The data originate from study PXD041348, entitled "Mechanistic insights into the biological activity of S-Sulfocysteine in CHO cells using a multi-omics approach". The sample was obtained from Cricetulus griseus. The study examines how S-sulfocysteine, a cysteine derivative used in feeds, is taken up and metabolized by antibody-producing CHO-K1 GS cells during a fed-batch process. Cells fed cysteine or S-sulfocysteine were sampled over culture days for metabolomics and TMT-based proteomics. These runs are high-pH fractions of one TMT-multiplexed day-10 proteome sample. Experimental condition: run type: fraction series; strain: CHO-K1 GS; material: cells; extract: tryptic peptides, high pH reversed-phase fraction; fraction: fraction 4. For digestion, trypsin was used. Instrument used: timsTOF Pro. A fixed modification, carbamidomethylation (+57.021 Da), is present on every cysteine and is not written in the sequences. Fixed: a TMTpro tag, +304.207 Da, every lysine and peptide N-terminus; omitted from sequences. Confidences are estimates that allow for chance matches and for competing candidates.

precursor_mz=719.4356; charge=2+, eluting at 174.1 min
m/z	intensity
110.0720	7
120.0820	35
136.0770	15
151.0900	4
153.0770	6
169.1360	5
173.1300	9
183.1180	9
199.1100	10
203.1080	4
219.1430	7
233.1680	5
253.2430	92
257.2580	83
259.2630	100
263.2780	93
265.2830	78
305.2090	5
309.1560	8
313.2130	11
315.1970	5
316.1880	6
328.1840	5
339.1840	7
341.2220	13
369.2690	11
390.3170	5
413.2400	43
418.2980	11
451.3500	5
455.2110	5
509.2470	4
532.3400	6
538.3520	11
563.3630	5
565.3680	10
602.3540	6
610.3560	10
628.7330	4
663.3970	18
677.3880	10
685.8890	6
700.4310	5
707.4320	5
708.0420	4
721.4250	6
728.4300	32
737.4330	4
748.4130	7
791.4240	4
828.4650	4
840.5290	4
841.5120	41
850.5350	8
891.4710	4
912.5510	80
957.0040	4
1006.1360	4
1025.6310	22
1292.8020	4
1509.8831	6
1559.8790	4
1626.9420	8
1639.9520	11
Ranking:
- LFYLALPPTV (confidence 0.99)
Calculated mass: 1436.8604 Da
Explained intensity: 28%
Bonds covered: 7 of 9
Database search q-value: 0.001
Termini: one end was not made by the enzyme
Residues the ladder does not order: P8-V10
Fragment assignments:
110.0720	7	unassigned
120.0820	35	immonium F
136.0770	15	immonium Y
151.0900	4	unassigned
153.0770	6	unassigned
169.1360	5	unassigned
173.1300	9	unassigned
183.1180	9	unassigned
199.1100	10	unassigned
203.1080	4	unassigned
219.1430	7	unassigned
233.1680	5	unassigned
253.2430	92	unassigned
257.2580	83	unassigned
259.2630	100	unassigned
263.2780	93	unassigned
265.2830	78	unassigned
305.2090	5	unassigned
309.1560	8	unassigned
313.2130	11	unassigned
315.1970	5	unassigned
316.1880	6	y3
328.1840	5	unassigned
339.1840	7	unassigned
341.2220	13	unassigned
369.2690	11	unassigned
390.3170	5	unassigned
413.2400	43	y4
418.2980	11	b1
451.3500	5	unassigned
455.2110	5	unassigned
509.2470	4	unassigned
532.3400	6	unassigned
538.3520	11	unassigned
563.3630	5	unassigned
565.3680	10	b2
602.3540	6	unassigned
610.3560	10	unassigned
628.7330	4	unassigned
663.3970	18	unassigned
677.3880	10	unassigned
685.8890	6	unassigned
700.4310	5	a3
707.4320	5	unassigned
708.0420	4	unassigned
721.4250	6	unassigned
728.4300	32	b3
737.4330	4	unassigned
748.4130	7	unassigned
791.4240	4	unassigned
828.4650	4	unassigned
840.5290	4	unassigned
841.5120	41	b4
850.5350	8	unassigned
891.4710	4	unassigned
912.5510	80	b5
957.0040	4	unassigned
1006.1360	4	unassigned
1025.6310	22	b6
1292.8020	4	unassigned
1509.8831	6	unassigned
1559.8790	4	unassigned
1626.9420	8	unassigned
1639.9520	11	unassigned